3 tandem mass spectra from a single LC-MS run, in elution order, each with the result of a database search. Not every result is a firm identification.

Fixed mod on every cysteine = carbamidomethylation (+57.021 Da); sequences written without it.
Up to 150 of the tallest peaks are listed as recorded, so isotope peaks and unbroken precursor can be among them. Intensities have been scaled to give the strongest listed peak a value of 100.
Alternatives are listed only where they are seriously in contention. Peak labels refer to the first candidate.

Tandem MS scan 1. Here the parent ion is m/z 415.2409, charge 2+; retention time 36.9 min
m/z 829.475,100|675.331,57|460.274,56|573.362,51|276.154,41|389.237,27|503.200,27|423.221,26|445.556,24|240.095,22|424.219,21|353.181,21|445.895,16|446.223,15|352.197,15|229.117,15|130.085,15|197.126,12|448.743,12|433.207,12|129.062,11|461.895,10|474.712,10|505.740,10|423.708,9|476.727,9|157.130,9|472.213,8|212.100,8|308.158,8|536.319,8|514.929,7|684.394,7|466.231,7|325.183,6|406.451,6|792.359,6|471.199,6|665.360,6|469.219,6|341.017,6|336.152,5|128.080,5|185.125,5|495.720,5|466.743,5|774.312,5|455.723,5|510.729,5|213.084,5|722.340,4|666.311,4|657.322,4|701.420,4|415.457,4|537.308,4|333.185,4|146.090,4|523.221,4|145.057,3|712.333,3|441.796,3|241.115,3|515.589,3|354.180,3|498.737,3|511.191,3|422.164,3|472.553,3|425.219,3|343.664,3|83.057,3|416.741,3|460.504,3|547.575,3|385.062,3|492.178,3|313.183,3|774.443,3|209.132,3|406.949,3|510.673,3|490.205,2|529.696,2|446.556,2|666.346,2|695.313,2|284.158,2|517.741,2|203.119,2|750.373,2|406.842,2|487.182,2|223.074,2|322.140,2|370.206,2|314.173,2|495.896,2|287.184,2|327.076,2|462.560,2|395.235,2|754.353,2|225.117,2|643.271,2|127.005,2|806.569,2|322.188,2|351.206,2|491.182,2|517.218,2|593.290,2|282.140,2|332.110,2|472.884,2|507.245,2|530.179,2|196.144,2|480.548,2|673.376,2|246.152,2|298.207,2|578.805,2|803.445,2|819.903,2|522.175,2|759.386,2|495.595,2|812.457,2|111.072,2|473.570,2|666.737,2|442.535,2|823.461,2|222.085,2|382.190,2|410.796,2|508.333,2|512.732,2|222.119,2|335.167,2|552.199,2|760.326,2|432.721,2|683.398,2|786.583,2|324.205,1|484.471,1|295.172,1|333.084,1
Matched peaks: [(276.154, "y2"), (389.237, "y3"), (460.274, "y4"), (573.362, "y5"), (287.184, "y5^2+"), (701.420, "y6"), (351.206, "y6^2+"), (370.206, "b3"), (130.085, "y1-NH3"), (683.398, "y6-H2O"), (684.394, "y6-NH3"), (240.095, "b2-NH3"), (352.197, "b3-H2O"), (353.181, "b3-NH3"), (424.219, "b4-NH3"), (536.319, "b5-H2O"), (537.308, "b5-NH3"), (665.360, "b6-H2O"), (666.346, "b6-NH3"), (829.475, "p"), (425.219, "b4-NH3 M+1")]
Putative peptide: QQLAIEK (highly likely, 90%)
Modifications: none
Molecular formula: C36H64N10O12
Calculated monoisotopic mass: 828.4705 Da
Bonds covered: 5 of 6
Observed mass: 828.467 Da

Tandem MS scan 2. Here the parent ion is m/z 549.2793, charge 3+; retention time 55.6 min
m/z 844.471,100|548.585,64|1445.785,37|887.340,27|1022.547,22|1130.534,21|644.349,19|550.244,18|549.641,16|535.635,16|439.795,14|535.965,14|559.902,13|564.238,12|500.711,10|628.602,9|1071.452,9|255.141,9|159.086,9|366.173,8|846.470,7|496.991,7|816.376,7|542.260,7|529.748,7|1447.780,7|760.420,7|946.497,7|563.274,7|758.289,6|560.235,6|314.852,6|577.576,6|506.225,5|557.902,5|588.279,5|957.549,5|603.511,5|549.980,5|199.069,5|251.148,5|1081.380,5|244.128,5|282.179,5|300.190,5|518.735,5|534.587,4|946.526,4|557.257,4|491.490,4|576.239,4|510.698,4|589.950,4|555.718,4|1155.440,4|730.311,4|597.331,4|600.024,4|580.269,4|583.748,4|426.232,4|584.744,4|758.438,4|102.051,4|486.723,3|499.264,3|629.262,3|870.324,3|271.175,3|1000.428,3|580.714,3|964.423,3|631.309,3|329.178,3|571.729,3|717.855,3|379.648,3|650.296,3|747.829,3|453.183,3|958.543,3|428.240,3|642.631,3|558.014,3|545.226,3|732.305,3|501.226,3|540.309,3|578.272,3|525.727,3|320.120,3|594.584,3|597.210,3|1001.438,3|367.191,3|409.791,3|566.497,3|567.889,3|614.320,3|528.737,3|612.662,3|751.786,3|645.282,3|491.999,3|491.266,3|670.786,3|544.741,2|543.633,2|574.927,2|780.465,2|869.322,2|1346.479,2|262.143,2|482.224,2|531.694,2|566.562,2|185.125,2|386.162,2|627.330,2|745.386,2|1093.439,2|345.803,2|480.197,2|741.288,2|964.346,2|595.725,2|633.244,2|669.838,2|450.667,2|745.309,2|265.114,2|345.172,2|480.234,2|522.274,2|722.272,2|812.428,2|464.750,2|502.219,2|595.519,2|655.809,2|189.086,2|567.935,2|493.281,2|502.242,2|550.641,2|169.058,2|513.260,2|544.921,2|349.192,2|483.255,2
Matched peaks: none made
Putative peptide: none found
Observed mass: 1644.816 Da

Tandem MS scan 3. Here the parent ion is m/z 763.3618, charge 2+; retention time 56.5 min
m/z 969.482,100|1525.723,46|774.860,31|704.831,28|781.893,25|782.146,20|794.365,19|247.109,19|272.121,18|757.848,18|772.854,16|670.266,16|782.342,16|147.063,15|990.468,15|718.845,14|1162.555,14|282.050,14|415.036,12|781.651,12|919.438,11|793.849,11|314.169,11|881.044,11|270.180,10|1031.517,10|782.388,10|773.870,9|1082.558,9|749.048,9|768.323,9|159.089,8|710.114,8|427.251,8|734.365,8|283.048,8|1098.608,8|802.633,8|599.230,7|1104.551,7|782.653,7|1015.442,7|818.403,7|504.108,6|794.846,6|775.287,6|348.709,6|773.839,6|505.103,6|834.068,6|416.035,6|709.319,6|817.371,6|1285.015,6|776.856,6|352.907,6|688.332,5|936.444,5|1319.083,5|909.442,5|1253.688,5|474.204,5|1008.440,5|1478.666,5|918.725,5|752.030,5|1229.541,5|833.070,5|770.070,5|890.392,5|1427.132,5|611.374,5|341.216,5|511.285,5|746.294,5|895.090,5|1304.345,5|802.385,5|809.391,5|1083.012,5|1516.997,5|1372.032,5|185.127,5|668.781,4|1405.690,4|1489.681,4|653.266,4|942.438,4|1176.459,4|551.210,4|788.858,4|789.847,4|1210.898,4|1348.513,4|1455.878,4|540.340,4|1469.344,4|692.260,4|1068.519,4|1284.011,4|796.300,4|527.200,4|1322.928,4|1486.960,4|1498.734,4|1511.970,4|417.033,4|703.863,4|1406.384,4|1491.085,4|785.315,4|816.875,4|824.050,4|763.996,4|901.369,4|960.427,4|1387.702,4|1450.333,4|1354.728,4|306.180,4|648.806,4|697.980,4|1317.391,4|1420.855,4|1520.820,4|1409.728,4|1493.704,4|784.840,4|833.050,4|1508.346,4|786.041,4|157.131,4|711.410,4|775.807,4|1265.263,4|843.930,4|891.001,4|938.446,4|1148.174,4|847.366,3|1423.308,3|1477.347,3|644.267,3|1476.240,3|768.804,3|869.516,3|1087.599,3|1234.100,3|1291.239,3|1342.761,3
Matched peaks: none made
Putative peptide: no reliable match
Observed mass: 1524.709 Da

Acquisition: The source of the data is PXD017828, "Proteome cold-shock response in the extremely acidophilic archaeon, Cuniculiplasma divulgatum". Sample: Cuniculiplasma divulgatum. The study asks how the acidophilic archaeon Cuniculiplasma divulgatum responds to a short cold shock. Triplicate exponential cultures grown at 37 °C were split; one half was placed at 0 °C for 3 h while the other half stayed at 37 °C, and intracellular proteomes were compared by label-free quantification. The sample: strain: S5 (JCM 30642T); material: cells; medium: modified DSMZ medium 88. Digestion was done with trypsin.